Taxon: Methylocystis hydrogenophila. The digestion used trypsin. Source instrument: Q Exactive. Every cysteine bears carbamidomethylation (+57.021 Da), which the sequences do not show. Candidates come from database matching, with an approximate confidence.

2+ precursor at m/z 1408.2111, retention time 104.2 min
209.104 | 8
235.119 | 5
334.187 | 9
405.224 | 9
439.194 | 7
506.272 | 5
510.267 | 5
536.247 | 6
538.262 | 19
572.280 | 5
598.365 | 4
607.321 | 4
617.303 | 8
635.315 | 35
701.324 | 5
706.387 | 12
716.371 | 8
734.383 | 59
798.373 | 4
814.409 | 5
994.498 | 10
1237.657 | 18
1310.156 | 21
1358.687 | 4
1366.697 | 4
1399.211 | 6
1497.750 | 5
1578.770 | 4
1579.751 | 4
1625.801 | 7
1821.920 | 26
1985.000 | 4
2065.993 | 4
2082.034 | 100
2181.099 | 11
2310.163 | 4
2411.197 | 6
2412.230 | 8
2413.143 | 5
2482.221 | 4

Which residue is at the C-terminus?
Arginine, written R.

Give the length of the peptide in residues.
Peptide length = 24 residues.

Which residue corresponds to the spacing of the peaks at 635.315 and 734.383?
They sit 99.068 apart, and that matches valine (V) (residue mass 99.068).

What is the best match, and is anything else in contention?
VPHATEVPYPVQMEPNLVIEFYSR
Confidence in the match: 0.99

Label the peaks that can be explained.
2082.034 -> y17, 734.383 -> b7, 635.315 -> b6, 1821.920 -> y15, 1310.156 -> y22^2+, 1237.657 -> y10, 706.387 -> a7, 2181.099 -> y18, 994.498 -> b9, 334.187 -> b3, 405.224 -> b4, 617.303 -> b6-18, 209.104 -> internal-HA, 716.371 -> b7-18, 1625.801 -> y13, 439.194 -> internal-HATE, 2411.197 -> y20, 1399.211 -> precursor-18^2+, 536.247 -> internal-PHATE, 572.280 -> y4, 814.409 -> y6, 235.119 -> internal-PH, 701.324 -> y5, 506.272 -> b5, 1497.750 -> y12, 1366.697 -> y11, 1578.770 -> b14, 2482.221 -> y21, 607.321 -> a6, 1358.687 -> y23^2+, 2310.163 -> y19, 1985.000 -> y16

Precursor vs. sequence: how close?
Error in ppm: +0.9 (calculated m/z 1408.2098).

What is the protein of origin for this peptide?
Small ribosomal subunit protein uS4 (rpsD, A0A9W6GWL6, Methylocystis echinoides), residues 182 to 205 (not unique: other genes encoding it, 1).

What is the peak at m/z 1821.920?
m/z 1821.920 is identified as y15, representing the last 15 residues (PVQMEPNLVIEFYSR), charge 1+.

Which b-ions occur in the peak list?
b3, b4, b5, b6, b7, b9 and b14.